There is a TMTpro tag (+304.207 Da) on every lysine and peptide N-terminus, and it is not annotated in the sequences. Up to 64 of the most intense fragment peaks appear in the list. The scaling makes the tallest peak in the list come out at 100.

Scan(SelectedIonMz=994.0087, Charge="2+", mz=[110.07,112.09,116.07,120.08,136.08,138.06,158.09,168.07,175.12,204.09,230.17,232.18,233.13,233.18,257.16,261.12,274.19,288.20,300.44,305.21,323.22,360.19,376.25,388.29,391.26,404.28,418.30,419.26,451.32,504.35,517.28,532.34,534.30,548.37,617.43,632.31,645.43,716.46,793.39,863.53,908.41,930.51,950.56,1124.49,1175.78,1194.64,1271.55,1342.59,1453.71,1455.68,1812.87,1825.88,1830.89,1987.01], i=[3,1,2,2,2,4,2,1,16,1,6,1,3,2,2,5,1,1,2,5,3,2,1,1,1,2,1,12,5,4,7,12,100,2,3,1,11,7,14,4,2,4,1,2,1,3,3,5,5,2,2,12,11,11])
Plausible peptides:
  NLIAFSEDGSDPYVR (confidence 99%)
PTMs: only the fixed ones; Chemical formula: C82[13C]7H136N20[15N]2O29; Precursor mass error: +0.5 ppm; Share of listed intensity explained: 79%; Cleavages seen: 11 of 14; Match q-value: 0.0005; From protein: Extended synaptotagmin-2 (ESYT2, A0FGR8); Protein positions: 812-826; Organism: Homo sapiens; Neutral mass: 1986.003 Da
Fragment assignments:
m/z 175.12: y1
m/z 274.19: y2
m/z 534.30: y4
m/z 793.39: y7
m/z 908.41: y8
m/z 1124.49: y10
m/z 1271.55: y11
m/z 1342.59: y12
m/z 1455.68: y13
m/z 419.26: b1
m/z 532.34: b2
m/z 645.43: b3
m/z 716.46: b4
m/z 863.53: b5
m/z 950.56: b6
m/z 1194.64: b8
m/z 1453.71: b11
m/z 158.09: y1-17
m/z 257.16: y2-17
m/z 517.28: y4-17
m/z 632.31: y5-17
m/z 391.26: a1
m/z 504.35: a2
m/z 617.43: a3
m/z 1987.01: prec
m/z 233.13: internal PY-28
m/z 261.12: internal PY
m/z 360.19: internal PYV
m/z 112.09: Imm-R-17
m/z 120.08: Imm-F
m/z 136.08: Imm-Y
m/z 305.21: cleaved tag

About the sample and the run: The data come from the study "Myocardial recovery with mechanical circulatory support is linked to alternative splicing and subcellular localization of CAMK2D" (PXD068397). Species sampled: Homo sapiens. Protease used: trypsin. The mass spectrometer used for acquisition was Q Exactive HF-X. Note that fragments of known charge are reported as if singly charged.